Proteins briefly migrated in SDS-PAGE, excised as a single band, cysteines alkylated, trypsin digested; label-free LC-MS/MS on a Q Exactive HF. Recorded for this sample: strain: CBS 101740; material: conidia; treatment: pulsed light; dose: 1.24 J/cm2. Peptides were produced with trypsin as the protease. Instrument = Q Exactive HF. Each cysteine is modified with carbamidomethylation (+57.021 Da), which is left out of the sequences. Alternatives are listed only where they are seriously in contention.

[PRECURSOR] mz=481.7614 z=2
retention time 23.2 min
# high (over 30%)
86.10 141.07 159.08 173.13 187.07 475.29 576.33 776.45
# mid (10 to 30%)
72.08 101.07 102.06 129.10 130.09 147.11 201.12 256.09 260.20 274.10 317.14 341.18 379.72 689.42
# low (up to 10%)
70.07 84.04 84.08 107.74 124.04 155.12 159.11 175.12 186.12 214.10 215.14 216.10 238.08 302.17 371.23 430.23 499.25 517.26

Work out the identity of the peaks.
y1 +K at 147.11, y2 +L at 260.20, y4 +SQ at 475.29, y5 +T at 576.33, y6 +I at 689.42, y7 +S at 776.45, b2 +GE at 187.07, b3 +S at 274.10, y1-H2O at 129.10, y1-NH3 at 130.09, y3-NH3 at 371.23, y7-H2O++ at 379.72, b3-H2O at 256.09, a2 at 159.08, internal SI-CO at 173.13, internal SI at 201.12, internal IT at 215.14, internal SQ at 216.10, internal SIT at 302.17, internal TSQ at 317.14, internal ITSQ at 430.23, Imm-E-H2O at 84.04, Imm-K-NH3 at 84.08, Imm-L/I at 86.10, Imm-Q at 101.07, Imm-E at 102.06

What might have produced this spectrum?
GESITSQLK [0.99]

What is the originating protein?
Alcohol dehydrogenase-like N-terminal domain-containing protein (ASPBRDRAFT_45633, A0A1L9UCB3), residues 285 to 293.

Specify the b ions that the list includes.
b2 and b3.

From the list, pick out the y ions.
y1, y2, y4, y5, y6 and y7.